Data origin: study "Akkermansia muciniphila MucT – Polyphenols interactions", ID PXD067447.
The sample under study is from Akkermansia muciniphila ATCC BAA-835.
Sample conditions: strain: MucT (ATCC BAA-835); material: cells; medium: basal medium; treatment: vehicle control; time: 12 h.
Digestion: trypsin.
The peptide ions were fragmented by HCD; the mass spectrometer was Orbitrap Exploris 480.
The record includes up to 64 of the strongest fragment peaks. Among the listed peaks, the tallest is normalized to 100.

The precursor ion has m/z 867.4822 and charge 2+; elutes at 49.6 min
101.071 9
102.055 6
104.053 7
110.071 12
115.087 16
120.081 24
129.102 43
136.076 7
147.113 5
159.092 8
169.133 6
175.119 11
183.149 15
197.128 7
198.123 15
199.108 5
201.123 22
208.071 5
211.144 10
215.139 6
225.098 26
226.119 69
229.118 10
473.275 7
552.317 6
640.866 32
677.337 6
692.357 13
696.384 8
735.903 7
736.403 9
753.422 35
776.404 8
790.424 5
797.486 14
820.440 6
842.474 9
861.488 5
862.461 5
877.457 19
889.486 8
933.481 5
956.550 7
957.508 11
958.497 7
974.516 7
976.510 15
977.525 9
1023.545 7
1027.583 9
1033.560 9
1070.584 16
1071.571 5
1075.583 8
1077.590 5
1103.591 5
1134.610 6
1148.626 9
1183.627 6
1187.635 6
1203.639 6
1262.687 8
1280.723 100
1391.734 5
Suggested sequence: DLPQPILDFFKTATK (prob. 90%)
Modified residues: none; Monoisotopic mass: 1732.9400 Da; Precursor mass error: +5.7 ppm; Bonds covered: 6 of 14; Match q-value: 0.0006; Source protein: Citrate synthase (Amuc_1572, B2ULK6); Position in protein: 82-96; Taxon: Akkermansia muciniphila
Labelled peaks:
m/z 1280.723: y11+
m/z 129.102: y1-H2O+
m/z 753.422: y13++
m/z 640.866: y11++
m/z 120.081: immonium F
m/z 201.123: a2+
m/z 1070.584: y9+
m/z 957.508: y8+
m/z 229.118: b2+
m/z 101.071: immonium Q
m/z 842.474: y7+
m/z 696.384: y12-NH3++
m/z 147.113: y1+